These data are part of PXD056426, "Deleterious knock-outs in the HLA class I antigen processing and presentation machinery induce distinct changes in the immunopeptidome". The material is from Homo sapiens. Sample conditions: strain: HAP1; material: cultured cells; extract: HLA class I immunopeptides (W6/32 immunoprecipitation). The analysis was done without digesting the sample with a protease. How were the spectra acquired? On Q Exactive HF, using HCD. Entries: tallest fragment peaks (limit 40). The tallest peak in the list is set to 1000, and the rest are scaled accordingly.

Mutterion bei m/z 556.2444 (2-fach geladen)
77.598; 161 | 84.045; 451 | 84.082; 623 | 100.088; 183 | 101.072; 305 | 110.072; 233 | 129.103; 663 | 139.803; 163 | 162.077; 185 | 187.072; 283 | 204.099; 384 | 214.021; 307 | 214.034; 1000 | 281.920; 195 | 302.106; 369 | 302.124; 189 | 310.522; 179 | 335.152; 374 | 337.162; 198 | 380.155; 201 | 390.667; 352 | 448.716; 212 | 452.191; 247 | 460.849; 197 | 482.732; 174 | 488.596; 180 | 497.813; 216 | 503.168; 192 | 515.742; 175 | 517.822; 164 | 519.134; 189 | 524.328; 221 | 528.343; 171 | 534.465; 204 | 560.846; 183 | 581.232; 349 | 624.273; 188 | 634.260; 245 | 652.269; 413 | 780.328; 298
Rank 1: AQHDEAQQNA (firm, 99%)
PTMs: none
Backbone bonds with an ion: 6 of 9
From protein: Immunoglobulin G-binding protein A (spa, P38507)
Location: 37-46
Protein's organism: Staphylococcus aureus
Order not fixed by the main ion series: A1-H3, N9-A10
Annotated peaks:
84.045,imm E-H2O
652.269,b6
204.099,y2
390.667,b7^2
581.232,b5
101.072,imm Q
780.328,b7
187.072,y2-NH3
452.191,b4
634.260,b6-H2O
110.072,imm H
337.162,b3
624.273,a6